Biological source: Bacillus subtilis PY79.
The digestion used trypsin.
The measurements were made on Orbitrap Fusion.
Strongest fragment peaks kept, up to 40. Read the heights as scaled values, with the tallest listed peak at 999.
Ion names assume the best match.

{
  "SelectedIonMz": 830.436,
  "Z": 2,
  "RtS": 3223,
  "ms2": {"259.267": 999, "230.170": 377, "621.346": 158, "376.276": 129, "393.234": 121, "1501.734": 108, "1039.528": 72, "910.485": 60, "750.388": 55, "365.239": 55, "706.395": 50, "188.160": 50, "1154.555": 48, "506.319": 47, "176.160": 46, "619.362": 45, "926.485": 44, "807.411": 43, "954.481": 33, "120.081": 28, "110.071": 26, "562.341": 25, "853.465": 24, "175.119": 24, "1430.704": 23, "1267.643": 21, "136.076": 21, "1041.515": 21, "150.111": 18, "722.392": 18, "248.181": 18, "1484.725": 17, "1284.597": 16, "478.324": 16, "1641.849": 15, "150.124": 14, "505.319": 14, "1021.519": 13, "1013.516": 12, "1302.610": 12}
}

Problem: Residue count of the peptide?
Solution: Number of residues: 11.

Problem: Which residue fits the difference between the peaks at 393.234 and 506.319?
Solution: The interval measures 113.085 and matches leucine or isoleucine (L/I), residue mass 113.084.

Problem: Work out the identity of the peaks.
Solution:
* 376.28 = y(1)+ +K(tmt)
* 505.32 = y(2)+ +E
* 562.34 = y(3)+ +G
* 619.36 = y(4)+ +G
* 706.40 = y(5)+ +S
* 853.47 = y(6)+ +F
* 910.49 = y(7)+ +G
* 1039.53 = y(8)+ +E
* 1154.56 = y(9)+ +N(deam)
* 1267.64 = y(10)+ +L
* 393.23 = b(1)+ +(tmt)-Y
* 506.32 = b(2)+ +L
* 621.35 = b(3)+ +N(deam)
* 750.39 = b(4)+ +E
* 807.41 = b(5)+ +G
* 954.48 = b(6)+ +F
* 1041.52 = b(7)+ +S
* 1284.60 = b(10)+ +GGE
* 1021.52 = y(8)-H2O+
* 365.24 = a(1)+
* 478.32 = a(2)+
* 722.39 = a(4)+
* 926.49 = a(6)+
* 1013.52 = a(7)+
* 120.08 = F immonium
* 136.08 = Y immonium
* 230.17 = whole tag

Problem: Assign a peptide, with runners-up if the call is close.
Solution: {"(tmt)-YLN(deam)EGFSGGEK(tmt)": "almost certain, 99%"}

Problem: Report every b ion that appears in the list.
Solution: b1, b2, b3, b4, b5, b6, b7 and b10.

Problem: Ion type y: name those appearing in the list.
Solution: y1, y2, y3, y4, y5, y6, y7, y8, y9 and y10.

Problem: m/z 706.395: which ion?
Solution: Peak at m/z 706.395, assigned y(5)+: the last 5 residues (SGGEK), charge 1+.